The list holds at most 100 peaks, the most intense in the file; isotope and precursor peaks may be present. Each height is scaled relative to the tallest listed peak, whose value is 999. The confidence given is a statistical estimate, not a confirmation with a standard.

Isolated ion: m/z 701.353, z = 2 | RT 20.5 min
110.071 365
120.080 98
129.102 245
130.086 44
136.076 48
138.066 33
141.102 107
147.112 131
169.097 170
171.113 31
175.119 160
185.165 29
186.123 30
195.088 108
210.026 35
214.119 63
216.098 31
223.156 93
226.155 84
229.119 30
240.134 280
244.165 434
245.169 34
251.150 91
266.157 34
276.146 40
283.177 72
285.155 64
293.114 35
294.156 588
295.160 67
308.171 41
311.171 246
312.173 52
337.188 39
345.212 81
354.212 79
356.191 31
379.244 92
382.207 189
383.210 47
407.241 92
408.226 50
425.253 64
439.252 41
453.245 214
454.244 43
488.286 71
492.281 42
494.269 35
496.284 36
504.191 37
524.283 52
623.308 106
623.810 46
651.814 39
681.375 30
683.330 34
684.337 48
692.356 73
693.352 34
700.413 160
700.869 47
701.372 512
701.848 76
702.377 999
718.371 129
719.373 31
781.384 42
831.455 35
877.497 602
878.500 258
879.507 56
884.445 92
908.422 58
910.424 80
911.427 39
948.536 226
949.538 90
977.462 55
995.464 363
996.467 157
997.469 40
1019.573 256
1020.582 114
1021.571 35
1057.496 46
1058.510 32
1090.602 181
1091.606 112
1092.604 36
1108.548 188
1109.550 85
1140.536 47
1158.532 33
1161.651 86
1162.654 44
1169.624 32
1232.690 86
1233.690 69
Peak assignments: y1 at 147.112 | y2 at 244.165 | y3 at 345.212 | y4 at 492.281 | y6 at 692.356 | y8 at 908.422 | y9 at 995.464 | y10 at 1108.548 | y11^2+ at 623.308 | y12^2+ at 651.814 | b3 at 294.156 | b4 at 407.241 | b5 at 494.269 | b8 at 781.384 | b9 at 910.424 | b10 at 1057.496 | b11 at 1158.532 | y1-NH3 at 130.086 | y2-H2O at 226.155 | y9-H2O at 977.462 | b3-H2O at 276.146 | b11-H2O at 1140.536 | a2 at 129.102 | a3 at 266.157 | a4 at 379.244 | internal GHI at 308.171 | H immonium at 110.071 | F immonium at 120.080 | y2 isotope at 245.169 | b3 isotope at 295.160 | y11^2+ isotope at 623.810 | b9 isotope at 911.427 | y9 isotope at 996.467 | y9 2nd isotope at 997.469 | y10 isotope at 1109.550
Likeliest peptide: VGHISSEAEFTPK
Estimated confidence: 0.99
Mods: none; Calculated mass: 1400.6936 Da; Share of listed intensity explained: 36%; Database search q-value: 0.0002; Observed mass: 1400.691 Da

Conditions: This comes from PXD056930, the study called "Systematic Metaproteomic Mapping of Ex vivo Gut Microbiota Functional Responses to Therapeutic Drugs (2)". Sample conditions: organism: human gut metagenome; material: feces (ex vivo cultured gut microbiota). Proteolysis: trypsin. Recorded with HCD fragmentation (instrument: Orbitrap Exploris 480).